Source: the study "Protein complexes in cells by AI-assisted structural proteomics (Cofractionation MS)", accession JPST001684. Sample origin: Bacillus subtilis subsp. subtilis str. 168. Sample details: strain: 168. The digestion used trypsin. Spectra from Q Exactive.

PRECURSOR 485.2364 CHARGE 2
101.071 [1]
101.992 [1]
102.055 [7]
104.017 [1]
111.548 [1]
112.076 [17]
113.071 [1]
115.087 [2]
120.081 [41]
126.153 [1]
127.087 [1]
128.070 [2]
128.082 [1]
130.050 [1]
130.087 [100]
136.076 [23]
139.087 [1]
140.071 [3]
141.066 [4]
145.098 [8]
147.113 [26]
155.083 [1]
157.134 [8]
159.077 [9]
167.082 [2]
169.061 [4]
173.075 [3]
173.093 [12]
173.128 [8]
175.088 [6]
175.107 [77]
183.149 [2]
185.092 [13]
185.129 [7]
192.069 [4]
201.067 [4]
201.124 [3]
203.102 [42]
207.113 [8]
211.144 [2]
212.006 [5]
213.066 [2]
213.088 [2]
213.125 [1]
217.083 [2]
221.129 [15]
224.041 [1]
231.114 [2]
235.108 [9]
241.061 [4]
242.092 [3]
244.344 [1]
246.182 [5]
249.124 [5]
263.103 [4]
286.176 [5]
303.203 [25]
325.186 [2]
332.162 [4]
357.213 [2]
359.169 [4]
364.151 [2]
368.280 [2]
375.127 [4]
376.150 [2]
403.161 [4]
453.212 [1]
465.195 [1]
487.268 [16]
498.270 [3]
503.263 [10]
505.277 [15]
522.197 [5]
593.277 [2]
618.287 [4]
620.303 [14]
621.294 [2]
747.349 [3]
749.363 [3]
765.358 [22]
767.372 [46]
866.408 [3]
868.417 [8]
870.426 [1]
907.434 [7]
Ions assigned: 147.113 -> y1, 246.182 -> y2, 303.203 -> y3, 505.277 -> y4, 620.303 -> y5, 767.372 -> y6, 868.417 -> y7, 203.102 -> b2, 465.195 -> b4, 130.087 -> y1-NH3, 286.176 -> y3-NH3, 487.268 -> y4-H2O, 749.363 -> y6-H2O, 185.092 -> b2-H2O, 332.162 -> b3-H2O, 175.107 -> a2, 221.129 -> internal-TF-CO, 231.114 -> internal-TF-H2O, 235.108 -> internal-FD-CO, 249.124 -> internal-TF, 263.103 -> internal-FD, 359.169 -> internal-W(+15.99)GV, 364.151 -> internal-TFD, 375.127 -> internal-DW(+15.99)G, 522.197 -> internal-FDW(+15.99)G, 120.081 -> immonium F
ID: TTFDW(+15.99)GVK, 0.90
Mods: oxidation on W5; Calculated mass: 968.4603 Da; Protein's organism: Bacillus subtilis